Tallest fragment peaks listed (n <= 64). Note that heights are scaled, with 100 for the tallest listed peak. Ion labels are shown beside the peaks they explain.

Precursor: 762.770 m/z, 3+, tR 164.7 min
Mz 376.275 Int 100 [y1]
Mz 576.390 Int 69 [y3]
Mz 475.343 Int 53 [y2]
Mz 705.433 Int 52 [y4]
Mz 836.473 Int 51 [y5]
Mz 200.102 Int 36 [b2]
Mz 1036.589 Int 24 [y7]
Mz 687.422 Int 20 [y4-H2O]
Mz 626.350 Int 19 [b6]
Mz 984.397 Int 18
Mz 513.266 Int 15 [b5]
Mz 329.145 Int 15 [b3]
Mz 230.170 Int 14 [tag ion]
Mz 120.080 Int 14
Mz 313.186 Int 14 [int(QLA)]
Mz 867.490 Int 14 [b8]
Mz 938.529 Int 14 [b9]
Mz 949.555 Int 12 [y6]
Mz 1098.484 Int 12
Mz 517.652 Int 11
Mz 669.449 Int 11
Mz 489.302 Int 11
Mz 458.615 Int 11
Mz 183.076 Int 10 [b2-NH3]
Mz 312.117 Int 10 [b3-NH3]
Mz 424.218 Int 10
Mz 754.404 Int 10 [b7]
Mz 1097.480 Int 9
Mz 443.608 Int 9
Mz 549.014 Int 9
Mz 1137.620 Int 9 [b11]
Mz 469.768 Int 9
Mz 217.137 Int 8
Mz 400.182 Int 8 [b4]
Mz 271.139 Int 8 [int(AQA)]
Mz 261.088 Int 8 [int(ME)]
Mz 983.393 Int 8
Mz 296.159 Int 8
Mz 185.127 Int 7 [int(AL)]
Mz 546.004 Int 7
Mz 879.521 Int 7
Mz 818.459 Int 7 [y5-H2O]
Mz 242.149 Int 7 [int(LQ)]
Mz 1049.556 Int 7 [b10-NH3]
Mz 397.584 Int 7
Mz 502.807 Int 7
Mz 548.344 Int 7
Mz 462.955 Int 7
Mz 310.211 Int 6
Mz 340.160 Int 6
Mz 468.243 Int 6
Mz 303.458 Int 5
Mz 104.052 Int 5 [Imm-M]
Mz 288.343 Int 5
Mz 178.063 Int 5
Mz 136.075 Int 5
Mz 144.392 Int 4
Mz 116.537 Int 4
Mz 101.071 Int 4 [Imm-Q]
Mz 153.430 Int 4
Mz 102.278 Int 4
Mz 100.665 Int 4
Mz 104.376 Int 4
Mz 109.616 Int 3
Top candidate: AQEALLQLAQALSLMETVK(tmt) (99%)
Theoretical neutral mass: 2285.2868 Da | Intensity explained: 70% | Bonds covered: 16 of 18 | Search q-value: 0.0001 | Protein match: Perilipin (PLIN3, A0ABI8AS21) | Protein positions: 275-293 | Neutral mass: 2285.288 Da | Residues the ladder does not order: A1-Q2, Q10-A11

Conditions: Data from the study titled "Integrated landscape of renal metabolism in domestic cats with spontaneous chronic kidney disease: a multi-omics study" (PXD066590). The sample under study is from Felis catus. Sample details: material: kidney cortex. Peptides were produced with trypsin as the protease. Run on Orbitrap Fusion Lumos.